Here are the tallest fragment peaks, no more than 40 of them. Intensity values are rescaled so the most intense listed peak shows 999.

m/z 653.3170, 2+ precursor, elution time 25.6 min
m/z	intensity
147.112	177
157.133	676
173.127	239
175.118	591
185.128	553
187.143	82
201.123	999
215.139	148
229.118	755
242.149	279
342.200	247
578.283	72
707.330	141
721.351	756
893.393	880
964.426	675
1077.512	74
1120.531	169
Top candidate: DLLAGEEASTSGR, 99%
Mods: none | Calculated mass: 1304.6208 Da | Matched intensity: 79% | Bonds covered: 6 of 12 | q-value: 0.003 | Measured neutral mass: 1304.619 Da | Stretches of unproven order: D1-L2, G5-E6, A8-G12
Annotation: y1 (175.118), y6 (578.283), y7 (707.330), y9 (893.393), y10 (964.426), y11 (1077.512), b2 (229.118), b3 (342.200), a2 (201.123), internal-LA-CO (157.133), internal-LA (185.128), internal-LAG (242.149)

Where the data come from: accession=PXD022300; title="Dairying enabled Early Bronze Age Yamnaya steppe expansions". Recorded for this sample: organism: Homo sapiens; material: dental calculus (ancient). Proteins were cut into peptides with trypsin. Which instrument? Q Exactive HF.